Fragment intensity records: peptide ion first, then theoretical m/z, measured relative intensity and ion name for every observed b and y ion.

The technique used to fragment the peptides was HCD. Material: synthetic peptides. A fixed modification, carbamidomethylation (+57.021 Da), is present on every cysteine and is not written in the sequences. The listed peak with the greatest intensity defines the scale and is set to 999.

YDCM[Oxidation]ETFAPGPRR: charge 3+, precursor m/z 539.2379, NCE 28
175.119=30 <y1>
279.098=230 <b2>
291.677=100 <y5^2>
327.196=80 <y6^2>
400.730=110 <y7^2>
439.128=90 <b3>
451.254=280 <y8^2>
515.775=450 <y9^2>
582.347=50 <y5>
586.164=20 <b4>
589.293=420 <y10^2>
669.308=999 <y11^2>
715.206=10 <b5>
726.822=939 <y12^2>

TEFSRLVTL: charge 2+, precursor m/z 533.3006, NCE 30
132.102=140 <y1>
231.098=509 <b2>
233.150=440 <y2>
367.695=60 <b6^2>
378.166=40 <b3>
417.229=30 <b7^2>
621.299=50 <b5>
688.435=220 <y6>
734.383=120 <b6>
833.452=400 <b7>
835.504=999 <y7>
934.499=120 <b8>
964.546=60 <y8>

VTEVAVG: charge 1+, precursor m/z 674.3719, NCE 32
175.108=146 <y2>
201.123=314 <b2>
246.145=56 <y3>
330.166=999 <b3>
345.213=34 <y4>
429.234=427 <b4>
500.271=651 <b5>
599.340=67 <b6>

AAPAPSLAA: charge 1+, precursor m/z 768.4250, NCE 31
143.081=10 <b2>
161.092=30 <y2>
240.134=300 <b3>
274.176=80 <y3>
311.171=120 <b4>
361.208=30 <y4>
408.224=20 <b5>
458.261=999 <y5>
495.256=20 <b6>
529.298=70 <y6>
608.340=140 <b7>
626.351=350 <y7>
679.377=60 <b8>
697.388=30 <y8>

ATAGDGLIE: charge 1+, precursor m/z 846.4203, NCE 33
148.060=96 <y1>
173.092=596 <b2>
244.129=77 <b3>
261.145=768 <y2>
301.151=173 <b4>
416.178=423 <b5>
473.199=519 <b6>
586.283=999 <b7>
699.367=77 <b8>

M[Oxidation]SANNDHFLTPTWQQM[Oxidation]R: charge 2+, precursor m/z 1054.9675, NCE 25
786.284=125 <b7>
933.352=250 <b8>
962.451=749 <y7>
1046.436=999 <b9>
1063.499=375 <y8>
1147.484=375 <b10>
1176.583=250 <y9>
1323.651=125 <y10>

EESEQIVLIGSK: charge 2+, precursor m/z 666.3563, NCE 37
147.113=170 <y1>
234.145=180 <y2>
259.092=200 <b2>
291.166=999 <y3>
346.124=40 <b3>
404.250=619 <y4>
475.167=20 <b4>
517.334=599 <y5>
603.226=20 <b5>
616.403=609 <y6>
716.310=20 <b6>
729.487=380 <y7>
857.545=180 <y8>
986.588=60 <y9>
1073.620=130 <y10>

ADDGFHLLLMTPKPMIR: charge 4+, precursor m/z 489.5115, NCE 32
175.119=120 <y1>
187.071=280 <b2>
258.652=70 <y4^2>
288.203=20 <y2>
302.098=30 <b3>
322.699=20 <y5^2>
371.226=280 <y6^2>
419.243=20 <y3>
421.749=160 <y7^2>
483.953=330 <y12^3>
487.270=70 <y8^2>
516.296=999 <y4>
532.975=90 <y13^3>
543.812=110 <y9^2>
551.983=330 <y14^3>
590.325=609 <y15^3>
600.354=290 <y10^2>
628.667=500 <y16^3>
643.247=40 <b6>
644.391=90 <y5>
656.896=340 <y11^2>
720.371=10 <b13^2>
725.425=220 <y12^2>
741.444=719 <y6>
798.959=20 <y13^2>
827.470=30 <y14^2>
842.492=150 <y7>
869.415=20 <b8>
973.532=90 <y8>
982.499=20 <b9>
1086.616=40 <y9>
1199.700=40 <y10>

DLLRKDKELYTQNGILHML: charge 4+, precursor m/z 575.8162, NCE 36
132.102=230 <y1>
229.118=280 <b2>
257.146=20 <y4^2>
263.142=210 <y2>
313.688=50 <y5^2>
342.202=40 <b3>
371.216=70 <b6^2>
399.221=30 <y7^2>
400.201=939 <y3>
425.575=20 <b10^3>
435.264=160 <b7^2>
459.258=200 <b11^3>
463.250=40 <y8^2>
498.303=90 <b4>
499.785=120 <b8^2>
501.944=70 <b12^3>
513.285=999 <y4>
539.958=40 <b13^3>
556.327=380 <b9^2>
558.965=120 <b14^3>
626.369=160 <y5>
637.859=659 <b10^2>
680.041=30 <b17^3>
683.391=270 <y6>
688.383=500 <b11^2>
691.382=30 <y17^3>
741.425=80 <b6>
752.412=290 <b12^2>
780.416=120 <y13^2>
797.434=220 <y7>
809.433=40 <b13^2>
837.944=190 <b14^2>
869.520=30 <b7>
894.486=20 <b15^2>
925.492=50 <y8>
998.563=30 <b8>
1111.647=20 <b9>